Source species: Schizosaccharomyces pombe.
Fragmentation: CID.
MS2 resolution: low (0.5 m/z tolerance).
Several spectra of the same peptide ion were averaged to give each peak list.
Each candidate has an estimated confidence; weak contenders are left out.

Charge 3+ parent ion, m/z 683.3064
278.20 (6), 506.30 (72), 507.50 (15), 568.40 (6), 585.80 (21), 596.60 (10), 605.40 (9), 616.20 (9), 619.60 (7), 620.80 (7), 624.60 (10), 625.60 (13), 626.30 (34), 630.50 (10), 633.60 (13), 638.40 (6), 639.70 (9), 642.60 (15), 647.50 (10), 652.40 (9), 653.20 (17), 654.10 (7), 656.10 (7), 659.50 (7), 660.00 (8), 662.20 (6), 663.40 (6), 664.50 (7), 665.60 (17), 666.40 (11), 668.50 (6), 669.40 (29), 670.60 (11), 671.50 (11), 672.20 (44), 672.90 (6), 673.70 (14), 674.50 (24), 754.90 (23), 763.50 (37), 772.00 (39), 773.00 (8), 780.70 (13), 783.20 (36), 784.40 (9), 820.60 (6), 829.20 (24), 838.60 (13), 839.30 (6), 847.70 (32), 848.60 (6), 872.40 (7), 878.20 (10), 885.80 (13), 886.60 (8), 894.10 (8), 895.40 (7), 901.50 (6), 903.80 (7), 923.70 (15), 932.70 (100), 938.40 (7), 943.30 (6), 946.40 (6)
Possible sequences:
* YNNPHFQSNYNYPSFR | very strong
Molecular formula: C94H122N26O27; Theoretical neutral mass: 2046.8973 Da; Intensity explained: 32%; From protein: Uncharacterized mitochondrial carrier C1442.03 (SPCC1442.03, Q76PC3); Location: 144-159; Protein's organism: Schizosaccharomyces pombe; Residues whose order the peaks leave open: Y1-N2, S8-N9, P13-R16
Fragment assignments: 506.30 = y4, 772.00 = b12 2+, 783.20 = y6, 626.30 = b5, 669.40 = y5, 829.20 = y13 2+, 633.60 = b10 2+, 780.70 = y12 2+, 885.80 = y14 2+, 670.60 = y5 M+1, 652.40 = y5-NH3, 946.40 = y7, 278.20 = b2, 638.40 = y10 2+, 901.50 = b7